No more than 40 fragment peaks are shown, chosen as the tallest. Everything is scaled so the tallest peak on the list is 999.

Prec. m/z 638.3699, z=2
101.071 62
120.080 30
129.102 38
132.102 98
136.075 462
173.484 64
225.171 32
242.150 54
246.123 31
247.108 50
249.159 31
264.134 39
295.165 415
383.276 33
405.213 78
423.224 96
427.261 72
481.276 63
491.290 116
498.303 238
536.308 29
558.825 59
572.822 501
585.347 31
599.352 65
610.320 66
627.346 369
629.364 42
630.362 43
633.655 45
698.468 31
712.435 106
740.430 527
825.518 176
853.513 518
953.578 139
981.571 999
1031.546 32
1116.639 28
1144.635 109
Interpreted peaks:
| m/z | ion |
|---|---|
| 132.102 | y1 |
| 295.165 | y2 |
| 423.224 | y3 |
| 536.308 | y4 |
| 383.276 | b3 |
| 498.303 | b4 |
| 627.346 | b5 |
| 740.430 | b6 |
| 853.513 | b7 |
| 427.261 | b7(2+) |
| 981.571 | b8 |
| 491.290 | b8(2+) |
| 1144.635 | b9 |
| 572.822 | b9(2+) |
| 405.213 | y3-H2O |
| 481.276 | b4-NH3 |
| 610.320 | b5-NH3 |
| 599.352 | a5 |
| 712.435 | a6 |
| 825.518 | a7 |
| 953.578 | a8 |
| 1116.639 | a9 |
| 629.364 | parent-H2O(2+) |
| 242.150 | internal IQ |
| 101.071 | immonium Q |
| 136.075 | immonium Y |
Possible peptides: {"RLLDEIIQYI": "99%"}
Elemental formula: C59H98N14O17; Monoisotopic mass: 1274.7234 Da; Error: +1.4 ppm; Share of listed intensity explained: 91%; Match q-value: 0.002; Protein match: Protein FAM135A (FAM135A, Q9P2D6); Precursor neutral mass: 1274.725 Da; Residues the ladder does not order: R1-L3

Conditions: The sample under study is from Homo sapiens. Enzyme field: none; sample not digested. Fragmentation by HCD; spectra measured on Orbitrap Fusion.